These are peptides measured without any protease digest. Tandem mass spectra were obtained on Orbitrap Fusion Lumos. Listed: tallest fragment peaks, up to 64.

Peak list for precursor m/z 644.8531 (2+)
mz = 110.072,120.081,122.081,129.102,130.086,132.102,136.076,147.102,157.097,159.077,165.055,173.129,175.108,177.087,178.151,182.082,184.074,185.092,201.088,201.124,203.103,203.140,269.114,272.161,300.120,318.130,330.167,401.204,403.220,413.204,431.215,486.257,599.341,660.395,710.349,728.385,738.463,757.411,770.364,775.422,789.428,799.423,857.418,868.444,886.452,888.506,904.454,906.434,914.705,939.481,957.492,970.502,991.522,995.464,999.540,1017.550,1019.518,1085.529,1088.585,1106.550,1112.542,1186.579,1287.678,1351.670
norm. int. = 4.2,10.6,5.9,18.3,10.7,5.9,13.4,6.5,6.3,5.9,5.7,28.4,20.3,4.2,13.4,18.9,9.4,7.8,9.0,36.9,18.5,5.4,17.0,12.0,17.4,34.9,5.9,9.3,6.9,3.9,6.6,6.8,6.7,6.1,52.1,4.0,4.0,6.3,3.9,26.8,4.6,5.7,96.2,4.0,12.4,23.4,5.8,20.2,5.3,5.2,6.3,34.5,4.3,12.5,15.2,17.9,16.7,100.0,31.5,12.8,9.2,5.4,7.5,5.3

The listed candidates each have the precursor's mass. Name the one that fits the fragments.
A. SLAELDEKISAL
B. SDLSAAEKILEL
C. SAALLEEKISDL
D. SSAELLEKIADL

A. The b and y ions that match come to 12 for A, 1 for B, 2 for C and 1 for D.

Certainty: 0.99
Fragment ions: y1 132.10 | a2 173.13 | b2 201.12 | y2 203.14 | b3 272.16 | b4 401.20 | internal-LDEK 486.26 | y6 660.40 | y7-H2O 757.41 | y7 775.42 | b8-H2O 868.44 | b8 886.45 | y8 888.51 | b9 999.54 | y9 1017.55 | y10 1088.59
Probable second peptide in the scan: TTDLFGRDLSY, 2+, precursor 644.31. Ions: y1 182.08 | b2 203.10 | y2 269.11 | b3 318.13 | b4 431.22 | y6 710.35 | y7 857.42 | b8 906.43 | y8 970.50 | b9 1019.52 | y9 1085.53 | b10 1106.55 | y10 1186.58